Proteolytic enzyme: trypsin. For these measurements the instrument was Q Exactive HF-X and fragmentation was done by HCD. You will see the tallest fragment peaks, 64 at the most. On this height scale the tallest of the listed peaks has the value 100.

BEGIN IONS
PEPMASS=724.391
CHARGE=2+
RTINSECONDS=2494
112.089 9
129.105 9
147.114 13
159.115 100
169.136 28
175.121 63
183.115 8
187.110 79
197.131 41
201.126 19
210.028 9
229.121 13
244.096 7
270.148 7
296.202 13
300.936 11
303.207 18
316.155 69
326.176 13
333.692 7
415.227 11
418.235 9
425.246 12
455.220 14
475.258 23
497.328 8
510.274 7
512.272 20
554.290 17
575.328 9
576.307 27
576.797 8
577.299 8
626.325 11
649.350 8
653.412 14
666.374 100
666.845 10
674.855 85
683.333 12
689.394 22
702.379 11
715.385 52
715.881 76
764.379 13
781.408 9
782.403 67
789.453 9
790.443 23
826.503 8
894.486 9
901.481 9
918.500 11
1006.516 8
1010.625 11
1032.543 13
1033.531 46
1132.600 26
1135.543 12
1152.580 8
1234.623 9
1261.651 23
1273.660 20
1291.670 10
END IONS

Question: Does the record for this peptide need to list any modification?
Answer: No.

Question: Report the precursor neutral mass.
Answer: With 1.00728 as the proton mass, (m/z − 1.00728) × 2 = 1446.767 Da.

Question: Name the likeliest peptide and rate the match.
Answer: {"VPVEEIDSTFRR": "confident, 99%"}

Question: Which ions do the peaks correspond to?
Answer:
112.089  imm(R-NH3)
169.136  a2
175.121  y1
197.131  b2
201.126  internal VE-CO
229.121  internal VE
296.202  b3
326.176  internal PVE
425.246  b4
455.220  internal PVEE
512.272  y8^2
554.290  b5
576.797  y9^2
577.299  y9^2+i
626.325  y10^2
649.350  y5-NH3
666.374  y5
674.855  y11^2
683.333  internal PVEEID
715.385  prec-H2O^2
715.881  prec-NH3^2
781.408  y6
782.403  b7
894.486  y7
1006.516  y8-NH3
1135.543  y9-NH3
1152.580  y9
1234.623  y10-NH3
1273.660  b11
Another precursor seems to contribute: SVEVDQTLTGNGVK (2+, m/z 723.88): y1 147.114, b2 187.110, y3 303.207, b3 316.155, b4 415.227, y8 789.453, y10 1032.543